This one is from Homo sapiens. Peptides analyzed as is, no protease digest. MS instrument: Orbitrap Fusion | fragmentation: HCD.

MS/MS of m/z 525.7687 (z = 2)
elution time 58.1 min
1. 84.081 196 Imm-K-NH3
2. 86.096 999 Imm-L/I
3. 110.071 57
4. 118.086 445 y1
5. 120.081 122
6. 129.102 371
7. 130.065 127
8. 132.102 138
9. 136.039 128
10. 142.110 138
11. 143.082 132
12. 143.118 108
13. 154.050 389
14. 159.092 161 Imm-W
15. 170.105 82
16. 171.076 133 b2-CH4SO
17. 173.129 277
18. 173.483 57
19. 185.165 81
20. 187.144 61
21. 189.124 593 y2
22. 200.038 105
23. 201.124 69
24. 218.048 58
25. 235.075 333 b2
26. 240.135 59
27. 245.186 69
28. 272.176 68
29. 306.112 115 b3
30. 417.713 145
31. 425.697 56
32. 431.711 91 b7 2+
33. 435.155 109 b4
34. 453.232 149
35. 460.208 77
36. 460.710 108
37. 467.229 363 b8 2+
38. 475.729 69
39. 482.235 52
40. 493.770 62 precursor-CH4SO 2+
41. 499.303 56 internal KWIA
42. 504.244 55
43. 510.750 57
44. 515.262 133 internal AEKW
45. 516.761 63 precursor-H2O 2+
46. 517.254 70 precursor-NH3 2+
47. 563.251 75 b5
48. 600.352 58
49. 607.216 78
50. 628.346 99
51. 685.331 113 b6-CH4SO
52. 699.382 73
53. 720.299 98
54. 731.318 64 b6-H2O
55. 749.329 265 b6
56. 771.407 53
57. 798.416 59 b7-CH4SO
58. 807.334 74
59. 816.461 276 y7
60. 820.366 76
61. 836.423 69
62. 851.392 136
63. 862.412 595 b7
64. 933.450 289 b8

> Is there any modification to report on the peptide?
Yes, namely oxidation on M2.

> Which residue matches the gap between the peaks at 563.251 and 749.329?
gap=186.078; residue=tryptophan (W); residue mass=186.079

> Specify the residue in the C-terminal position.
Residue: valine (V).

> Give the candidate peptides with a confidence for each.
* SM[+15.9949]AEKWIAV | 0.99

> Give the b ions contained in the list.
b2, b3, b4, b5, b6, b7 and b8.

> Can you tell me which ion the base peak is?
At m/z 86.096: Imm-L/I, corresponding to the immonium ion of leucine or isoleucine.

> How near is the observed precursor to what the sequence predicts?
The error is +1.2 ppm, given a calculated m/z of 525.7681.